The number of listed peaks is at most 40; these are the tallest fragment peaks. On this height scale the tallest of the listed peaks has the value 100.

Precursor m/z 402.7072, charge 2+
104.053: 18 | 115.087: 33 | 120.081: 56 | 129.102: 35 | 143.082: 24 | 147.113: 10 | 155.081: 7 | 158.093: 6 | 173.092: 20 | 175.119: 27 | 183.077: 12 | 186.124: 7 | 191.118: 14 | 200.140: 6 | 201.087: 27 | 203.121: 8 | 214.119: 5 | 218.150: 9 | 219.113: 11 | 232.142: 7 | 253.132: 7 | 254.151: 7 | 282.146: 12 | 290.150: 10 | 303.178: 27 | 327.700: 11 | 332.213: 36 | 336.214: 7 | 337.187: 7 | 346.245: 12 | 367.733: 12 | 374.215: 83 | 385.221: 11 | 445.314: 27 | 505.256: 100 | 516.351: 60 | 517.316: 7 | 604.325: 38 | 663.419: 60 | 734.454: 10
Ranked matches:
#1 EAVMAAGR: confident
Modifications: none
Formula: C32H57N11O11S
Calculated monoisotopic mass: 803.3960 Da
Share of listed intensity explained: 50%
Bonds covered: 6 of 7
Taxon: Methanococcus maripaludis
Precursor neutral mass: 803.400 Da
Peak annotations:
104.053	M immonium
115.087	internal-AA-CO
143.082	internal-AA
158.093	y1-NH3
173.092	a2
175.119	y1
183.077	b2-H2O
201.087	b2
232.142	y2
253.132	y5++
282.146	b3-H2O
303.178	y3
374.215	y4
505.256	y5
604.325	y6

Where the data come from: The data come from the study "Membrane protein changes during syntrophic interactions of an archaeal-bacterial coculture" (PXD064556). Species in the dataset: Nitratidesulfovibrio vulgaris str. Hildenborough and Methanococcus maripaludis S2. Recorded for this sample: treatment: monoculture; material: whole cells; medium: CCMA medium, anaerobic, 37 °C; time: stationary phase. Protease: trypsin. The measurements used Orbitrap Exploris 480 as the mass spectrometer and HCD for fragmentation.